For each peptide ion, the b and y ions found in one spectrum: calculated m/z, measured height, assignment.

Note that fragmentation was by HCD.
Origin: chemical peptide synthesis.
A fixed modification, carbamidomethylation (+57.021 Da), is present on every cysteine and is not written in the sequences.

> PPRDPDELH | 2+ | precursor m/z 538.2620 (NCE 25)
156.077	1000 "y1"
269.161	245 "y2"
351.214	40 "b3"
398.203	112 "y3"
404.185	92 "b7 2+"
441.209	22 "y7 2+"
460.727	102 "b8 2+"
466.241	404 "b4"
489.736	127 "y8 2+"
610.283	336 "y5"
678.321	175 "b6"
807.363	303 "b7"
881.411	15 "y7"
920.447	920 "b8"
978.464	53 "y8"

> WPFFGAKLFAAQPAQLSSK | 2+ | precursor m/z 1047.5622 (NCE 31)
147.113	154 "y1"
234.145	141 "y2"
284.139	47 "b2"
321.177	358 "y3"
431.208	309 "b3"
434.261	340 "y4"
562.320	137 "y5"
578.276	117 "b4"
682.861	41 "b12 2+"
706.335	133 "b6"
730.409	1000 "y7"
730.417	1000 "y14 2+"
832.462	40 "y16 2+"
834.430	265 "b7"
858.468	133 "y8"
929.505	213 "y9"
947.514	121 "b8"
1000.542	197 "y10"
1094.582	53 "b9"
1147.611	293 "y11"
1236.656	47 "b11"
1260.695	157 "y12"
1364.715	175 "b12"

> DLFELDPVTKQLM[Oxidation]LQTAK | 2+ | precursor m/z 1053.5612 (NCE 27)
147.113	51 "y1"
218.150	56 "y2"
229.118	121 "b2"
319.198	161 "y3"
376.187	212 "b3"
447.256	129 "y4"
505.229	602 "b4"
560.340	85 "y5"
618.313	205 "b5"
687.395	1000 "y12 2+"
700.377	55 "b12 2+"
707.376	84 "y6"
733.340	203 "b6"
744.908	167 "y13 2+"
773.895	80 "b13 2+"
801.450	192 "y14 2+"
820.460	74 "y7"
865.971	182 "y15 2+"
894.466	83 "b15 2+"
929.461	72 "b8"
939.506	236 "y16 2+"
944.990	103 "b16 2+"
948.518	140 "y8"
980.508	40 "b17 2+"
996.048	217 "y17 2+"
1030.509	57 "b9"
1076.613	111 "y9"
1177.661	181 "y10"
1276.729	74 "y11"
1286.663	52 "b11"
1373.782	920 "y12"
1399.747	64 "b12"
1488.809	258 "y13"
1546.782	70 "b13"
1601.893	90 "y14"
1659.866	94 "b14"
1787.925	40 "b15"

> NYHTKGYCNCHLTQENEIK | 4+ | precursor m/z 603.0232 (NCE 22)
147.113	131 "y1"
260.197	246 "y2"
278.114	141 "b2"
487.761	69 "y8 2+"
516.887	222 "b12 3+"
550.570	133 "b13 3+"
665.640	220 "y16 3+"
674.284	91 "b16 3+"
711.326	1000 "y17 3+"
717.299	536 "b17 3+"
718.285	220 "b11 2+"
765.681	110 "y18 3+"
861.431	232 "y7"
953.902	71 "b15 2+"
1075.444	71 "b17 2+"

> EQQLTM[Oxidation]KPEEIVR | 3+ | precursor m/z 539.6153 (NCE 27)
175.119	27 "y1"
258.108	83 "b2"
274.187	17 "y2"
371.708	80 "y6 2+"
386.167	28 "b3"
387.271	34 "y3"
435.756	155 "y7 2+"
499.251	4 "b4"
509.273	240 "y8 2+"
559.797	1000 "y9 2+"
600.299	6 "b5"
616.339	498 "y10 2+"
645.357	35 "y5"
680.369	347 "y11 2+"
742.409	333 "y6"
870.504	57 "y7"
1017.540	9 "y8"
1118.587	12 "y9"

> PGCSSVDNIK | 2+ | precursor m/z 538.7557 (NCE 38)
147.113	945 "y1"
155.081	726 "b2"
260.197	219 "y2"
315.112	573 "b3"
374.240	452 "y3"
402.144	93 "b4"
489.176	116 "b5"
489.267	446 "y4"
588.335	156 "y5"
675.367	346 "y6"
703.272	369 "b7"
762.399	421 "y7"
922.430	243 "y8"
979.451	1000 "y9"

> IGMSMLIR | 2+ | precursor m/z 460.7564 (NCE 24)
171.113	218 "b2"
175.119	54 "y1"
266.667	1 "y4 2+"
288.203	45 "y2"
302.153	31 "b3"
310.183	3 "y5 2+"
375.704	97 "y6 2+"
389.185	24 "b4"
401.287	94 "y3"
404.214	2 "y7 2+"
520.226	13 "b5"
532.328	158 "y4"
619.360	533 "y5"
633.310	11 "b6"
746.394	3 "b7"
750.400	346 "y6"
807.422	1000 "y7"

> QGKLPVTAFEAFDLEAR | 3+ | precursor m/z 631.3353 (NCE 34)
175.119	208 "y1"
246.156	319 "y2"
375.199	125 "y3"
375.693	27 "y6 2+"
398.240	163 "b8 2+"
427.266	94 "b4"
488.283	619 "y4"
536.295	48 "b10 2+"
603.310	527 "y5"
623.388	86 "b6"
750.378	757 "y6"
795.472	216 "b8"
821.415	1000 "y7"
942.541	30 "b9"
950.458	706 "y8"
1097.526	312 "y9"
1168.563	112 "y10"
1269.611	33 "y11"

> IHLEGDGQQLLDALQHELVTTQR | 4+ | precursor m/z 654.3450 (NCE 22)
175.119	8 "y1"
251.150	35 "b2"
253.140	18 "y4 2+"
302.674	23 "y5 2+"
303.178	24 "y2"
333.166	3 "b6 2+"
361.677	34 "b7 2+"
364.234	21 "b3"
371.200	16 "y9 3+"
404.225	37 "y3"
425.706	199 "b8 2+"
470.916	4 "y12 3+"
489.736	560 "b9 2+"
492.267	34 "y8 2+"
493.277	45 "b4"
505.273	148 "y4"
508.611	64 "y13 3+"
546.278	440 "b10 2+"
550.298	14 "b5"
556.296	54 "y9 2+"
588.992	98 "y15 3+"
590.304	12 "b16 3+"
602.820	130 "b11 2+"
604.341	112 "y5"
612.838	86 "y10 2+"
631.678	12 "y16 3+"
633.318	47 "b17 3+"
648.357	168 "y11 2+"
660.333	56 "b12 2+"
665.325	76 "b6"
671.013	20 "b18 3+"
695.852	36 "b13 2+"
704.036	17 "b19 3+"
705.870	672 "y12 2+"
717.425	15 "y6"
722.347	52 "b7"
737.718	7 "b20 3+"
751.049	5 "y20 3+"
752.394	6 "b14 2+"
762.412	1000 "y13 2+"
788.743	20 "y21 3+"
816.423	6 "b15 2+"
818.954	442 "y14 2+"
846.468	5 "y7"
850.405	110 "b8"
882.984	163 "y15 2+"
949.474	35 "b17 2+"
978.464	135 "b9"
983.527	6 "y8"
1006.016	39 "b18 2+"
1055.550	9 "b19 2+"
1091.548	37 "b10"

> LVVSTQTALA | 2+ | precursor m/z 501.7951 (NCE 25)
203.139	1000 "y2"
213.160	950 "b2"
729.414	348 "b7"
800.451	801 "b8"